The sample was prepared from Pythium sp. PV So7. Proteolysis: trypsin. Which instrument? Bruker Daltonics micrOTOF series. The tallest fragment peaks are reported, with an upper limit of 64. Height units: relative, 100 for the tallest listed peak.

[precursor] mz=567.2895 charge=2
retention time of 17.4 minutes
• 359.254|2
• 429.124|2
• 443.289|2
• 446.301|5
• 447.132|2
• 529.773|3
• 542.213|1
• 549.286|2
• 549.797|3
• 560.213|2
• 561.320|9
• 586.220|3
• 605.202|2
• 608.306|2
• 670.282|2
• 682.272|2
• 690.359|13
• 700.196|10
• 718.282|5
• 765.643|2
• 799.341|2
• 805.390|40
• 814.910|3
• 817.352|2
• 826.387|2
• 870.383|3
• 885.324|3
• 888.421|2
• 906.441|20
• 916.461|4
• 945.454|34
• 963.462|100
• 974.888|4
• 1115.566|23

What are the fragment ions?
ion	m/z
y4	446.301
y5 +D	561.320
y6 +E	690.359
y7 +D	805.390
y8 +T	906.441
y9 +G	963.462
y8-H2O	888.421
y9-H2O	945.454
y10-H2O(2+)	529.773
b9-H2O	870.383
int(DEDS)	447.132

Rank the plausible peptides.
GLGTDEDSLVK
Probability: 99%

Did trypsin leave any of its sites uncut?
It has none.

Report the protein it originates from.
Annexin (P43SY_001943, A0AAD5LT56, Pythium insidiosum), residues 37 to 47.

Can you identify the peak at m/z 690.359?
The ion at m/z 690.359 is y6, corresponding to the last 6 residues (EDSLVK), charge 1+.